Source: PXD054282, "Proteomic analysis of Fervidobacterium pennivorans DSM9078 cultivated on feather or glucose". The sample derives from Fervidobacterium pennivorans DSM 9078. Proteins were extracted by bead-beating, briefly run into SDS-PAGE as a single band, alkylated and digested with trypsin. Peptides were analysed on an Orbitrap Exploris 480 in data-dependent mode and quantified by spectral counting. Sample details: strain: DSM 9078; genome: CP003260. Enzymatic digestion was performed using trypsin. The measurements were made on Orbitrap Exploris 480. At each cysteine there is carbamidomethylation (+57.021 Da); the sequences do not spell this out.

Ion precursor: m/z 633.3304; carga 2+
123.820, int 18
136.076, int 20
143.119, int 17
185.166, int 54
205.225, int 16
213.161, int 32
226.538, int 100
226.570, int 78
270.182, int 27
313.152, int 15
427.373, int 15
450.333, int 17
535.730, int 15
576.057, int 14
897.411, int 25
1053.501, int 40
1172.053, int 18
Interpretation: IVGVTAWDNYK
Estimated confidence: 0.90
Mods: none
Precursor error: +0.8 ppm
Share of listed intensity explained: 38%
Bond coverage: 3 of 10
Order taken from the database: I1-V2, T5-K11
Annotated peaks: imm Y (136.08); a2 (185.17); b2 (213.16); b3 (270.18); y7 (897.41); y9 (1053.50)